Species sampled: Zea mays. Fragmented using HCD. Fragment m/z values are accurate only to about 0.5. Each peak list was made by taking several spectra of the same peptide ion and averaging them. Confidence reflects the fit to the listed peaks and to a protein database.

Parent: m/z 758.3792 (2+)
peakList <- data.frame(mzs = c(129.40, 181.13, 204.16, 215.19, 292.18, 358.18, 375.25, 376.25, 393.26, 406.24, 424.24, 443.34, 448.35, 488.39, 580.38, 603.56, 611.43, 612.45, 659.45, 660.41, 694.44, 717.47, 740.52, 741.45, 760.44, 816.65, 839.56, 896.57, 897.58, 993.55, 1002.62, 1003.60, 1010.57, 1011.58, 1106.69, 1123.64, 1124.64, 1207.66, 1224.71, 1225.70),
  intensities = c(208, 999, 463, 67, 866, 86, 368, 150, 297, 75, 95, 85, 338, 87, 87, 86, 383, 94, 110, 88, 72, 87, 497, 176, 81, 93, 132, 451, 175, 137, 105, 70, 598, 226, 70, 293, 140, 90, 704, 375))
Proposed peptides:
1. YQTLNGVEYMLGK | firm
PTMs: none
Formula: C68H106N16O21S
Bonds covered: 9 of 12
Order not fixed by the main ion series: Y1-Q2, M10-L11, G12-K13
Marked peaks: y2 = 204.16, y4 = 448.35, y5 = 611.43, y6 = 740.52, y7 = 839.56, y8 = 896.57, y9 = 1010.57, y10 = 1123.64, y11 = 1224.71, b2 = 292.18, b3 = 393.26, y9-NH3 = 993.55, y10-NH3 = 1106.69, y11-NH3 = 1207.66, b3-H2O = 375.25, b4-H2O = 488.39, b6-H2O = 659.45, y5 isotope = 612.45, y6 isotope = 741.45, y8 isotope = 897.58, y9 isotope = 1011.58, y10 isotope = 1124.64, y11 isotope = 1225.70